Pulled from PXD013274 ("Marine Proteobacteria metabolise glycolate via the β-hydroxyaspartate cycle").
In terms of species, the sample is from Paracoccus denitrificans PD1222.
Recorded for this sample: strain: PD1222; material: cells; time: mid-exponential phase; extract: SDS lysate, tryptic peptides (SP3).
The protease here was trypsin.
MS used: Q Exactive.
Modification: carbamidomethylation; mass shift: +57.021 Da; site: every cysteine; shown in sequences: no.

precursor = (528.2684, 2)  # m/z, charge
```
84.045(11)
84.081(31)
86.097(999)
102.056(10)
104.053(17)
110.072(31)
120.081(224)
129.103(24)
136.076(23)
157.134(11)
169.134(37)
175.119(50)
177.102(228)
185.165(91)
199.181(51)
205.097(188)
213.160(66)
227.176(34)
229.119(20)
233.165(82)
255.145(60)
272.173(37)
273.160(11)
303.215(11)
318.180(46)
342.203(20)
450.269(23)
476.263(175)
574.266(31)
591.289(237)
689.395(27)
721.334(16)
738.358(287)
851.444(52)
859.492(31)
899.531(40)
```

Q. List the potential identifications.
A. GFIFDGFPR
Est. probability: 99%

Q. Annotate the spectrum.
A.
- L/I immonium, 86.097
- F immonium, 120.081
- y1, 175.119
- a2, 177.102
- b2, 205.097
- y2-NH3, 255.145
- y2, 272.173
- b3, 318.180
- y4, 476.263
- y5-NH3, 574.266
- y5, 591.289
- y6-NH3, 721.334
- y6, 738.358
- y7, 851.444

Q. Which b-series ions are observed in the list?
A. b2 and b3.

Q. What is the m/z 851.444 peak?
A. What appears at m/z 851.444 is y7, namely the last 7 residues (IFDGFPR), charge 1+.

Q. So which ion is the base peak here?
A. The peak at m/z 86.097 is the ion L/I immonium, which here means the immonium ion of leucine or isoleucine.